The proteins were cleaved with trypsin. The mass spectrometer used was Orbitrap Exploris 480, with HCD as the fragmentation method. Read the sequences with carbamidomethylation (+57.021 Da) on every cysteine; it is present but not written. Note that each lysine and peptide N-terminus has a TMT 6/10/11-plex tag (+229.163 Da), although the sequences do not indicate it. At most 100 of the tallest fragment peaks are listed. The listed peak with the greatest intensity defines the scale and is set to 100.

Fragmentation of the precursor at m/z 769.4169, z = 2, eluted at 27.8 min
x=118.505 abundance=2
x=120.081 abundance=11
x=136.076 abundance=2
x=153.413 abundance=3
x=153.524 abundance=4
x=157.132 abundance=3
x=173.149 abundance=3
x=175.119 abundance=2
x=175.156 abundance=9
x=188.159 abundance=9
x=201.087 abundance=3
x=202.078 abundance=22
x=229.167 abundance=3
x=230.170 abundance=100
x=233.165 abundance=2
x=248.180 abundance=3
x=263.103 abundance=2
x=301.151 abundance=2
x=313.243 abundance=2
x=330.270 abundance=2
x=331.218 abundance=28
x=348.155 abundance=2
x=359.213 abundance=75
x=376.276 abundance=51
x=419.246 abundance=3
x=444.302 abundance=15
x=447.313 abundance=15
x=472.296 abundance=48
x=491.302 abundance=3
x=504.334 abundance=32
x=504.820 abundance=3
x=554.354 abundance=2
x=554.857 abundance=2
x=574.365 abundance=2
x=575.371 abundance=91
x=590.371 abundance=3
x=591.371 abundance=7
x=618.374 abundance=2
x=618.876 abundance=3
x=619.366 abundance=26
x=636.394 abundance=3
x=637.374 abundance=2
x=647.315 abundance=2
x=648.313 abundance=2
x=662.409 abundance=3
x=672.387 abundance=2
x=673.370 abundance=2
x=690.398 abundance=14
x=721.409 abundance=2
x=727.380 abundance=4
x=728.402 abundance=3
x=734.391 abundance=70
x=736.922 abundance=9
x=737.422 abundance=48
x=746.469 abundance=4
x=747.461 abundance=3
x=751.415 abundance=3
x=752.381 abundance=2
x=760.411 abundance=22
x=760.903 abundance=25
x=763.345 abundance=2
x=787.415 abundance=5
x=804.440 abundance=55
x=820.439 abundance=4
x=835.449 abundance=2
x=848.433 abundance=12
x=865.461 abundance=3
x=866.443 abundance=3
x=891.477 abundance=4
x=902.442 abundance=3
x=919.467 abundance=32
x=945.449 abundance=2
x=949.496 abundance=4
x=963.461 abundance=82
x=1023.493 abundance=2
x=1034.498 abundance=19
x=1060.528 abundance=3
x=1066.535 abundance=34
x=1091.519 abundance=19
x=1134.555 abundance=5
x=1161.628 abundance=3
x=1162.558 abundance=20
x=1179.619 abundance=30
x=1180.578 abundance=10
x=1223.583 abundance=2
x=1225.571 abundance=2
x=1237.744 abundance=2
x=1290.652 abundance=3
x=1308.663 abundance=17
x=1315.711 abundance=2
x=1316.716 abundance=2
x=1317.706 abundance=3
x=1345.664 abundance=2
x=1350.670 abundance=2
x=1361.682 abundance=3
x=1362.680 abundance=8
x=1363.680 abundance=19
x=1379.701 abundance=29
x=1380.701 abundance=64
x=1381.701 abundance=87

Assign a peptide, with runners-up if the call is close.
{"ELFDNDAGAK": "99%"}

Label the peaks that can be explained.
376.276 [y1 +K] | 447.313 [y2 +A] | 504.334 [y3 +G] | 575.371 [y4 +A] | 690.398 [y5 +D] | 804.440 [y6 +N] | 919.467 [y7 +D] | 1066.535 [y8 +F] | 1179.619 [y9 +L] | 359.213 [b1 +E] | 472.296 [b2 +L] | 619.366 [b3 +F] | 734.391 [b4 +D] | 848.433 [b5 +N] | 963.461 [b6 +D] | 1034.498 [b7 +A] | 1091.519 [b8 +G] | 1162.558 [b9 +A] | 672.387 [y5-H2O] | 673.370 [y5-NH3] | 787.415 [y6-NH3] | 902.442 [y7-NH3] | 945.449 [b6-H2O] | 331.218 [a1] | 444.302 [a2] | 591.371 [a3] | 820.439 [a5] | 1134.555 [a9] | 760.411 [prec-H2O^2+] | 760.903 [prec-NH3^2+] | 263.103 [int FD] | 120.081 [immonium F] | 230.170 [tag ion]

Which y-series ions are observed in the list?
y1, y2, y3, y4, y5, y6, y7, y8 and y9.